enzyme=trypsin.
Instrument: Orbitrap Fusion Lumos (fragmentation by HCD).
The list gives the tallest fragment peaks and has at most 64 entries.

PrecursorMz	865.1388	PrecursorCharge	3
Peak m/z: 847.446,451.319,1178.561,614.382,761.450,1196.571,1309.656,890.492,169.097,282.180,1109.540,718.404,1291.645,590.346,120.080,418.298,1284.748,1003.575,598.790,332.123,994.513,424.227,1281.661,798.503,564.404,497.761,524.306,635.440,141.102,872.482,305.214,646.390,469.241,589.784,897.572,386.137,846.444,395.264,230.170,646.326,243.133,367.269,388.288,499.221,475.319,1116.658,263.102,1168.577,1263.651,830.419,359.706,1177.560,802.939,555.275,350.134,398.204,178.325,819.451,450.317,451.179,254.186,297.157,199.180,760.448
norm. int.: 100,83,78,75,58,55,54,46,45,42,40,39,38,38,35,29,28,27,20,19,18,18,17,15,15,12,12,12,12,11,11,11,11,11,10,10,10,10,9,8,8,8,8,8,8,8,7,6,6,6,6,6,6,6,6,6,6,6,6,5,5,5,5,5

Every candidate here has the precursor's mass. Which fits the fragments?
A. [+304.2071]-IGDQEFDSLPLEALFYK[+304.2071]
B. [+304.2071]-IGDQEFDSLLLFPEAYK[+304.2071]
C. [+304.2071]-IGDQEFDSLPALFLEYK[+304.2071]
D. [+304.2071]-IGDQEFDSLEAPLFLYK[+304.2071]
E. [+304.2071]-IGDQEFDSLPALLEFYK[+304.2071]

E, which is [+304.2071]-IGDQEFDSLPALLEFYK[+304.2071]. Matched fragment ions of the b and y series: 13 for A, 12 for B, 14 for C, 12 for D and 16 for E.

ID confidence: near certain, 99%
Labelled peaks:
- immonium F, 120.080
- int. PA-CO, 141.102
- int. PA, 169.097
- int. LE, 243.133
- int. FD, 263.102
- int. LPA, 282.180
- cleaved tag, 305.214
- int. FDS-H2O, 332.123
- int. FDS, 350.134
- int. LPAL, 395.264
- b1, 418.298
- y1, 451.319
- b2, 475.319
- int. PALLE, 524.306
- b3, 590.346
- y2, 614.382
- b4, 718.404
- y3, 761.450
- a5, 819.451
- b5-NH3, 830.419
- b5, 847.446
- y4-H2O, 872.482
- y4, 890.492
- b6, 994.513
- y5, 1003.575
- b7, 1109.540
- y6, 1116.658
- a8, 1168.577
- b8-H2O, 1178.561
- b8, 1196.571
- a9, 1281.661
- y8, 1284.748
- b9-H2O, 1291.645
- b9, 1309.656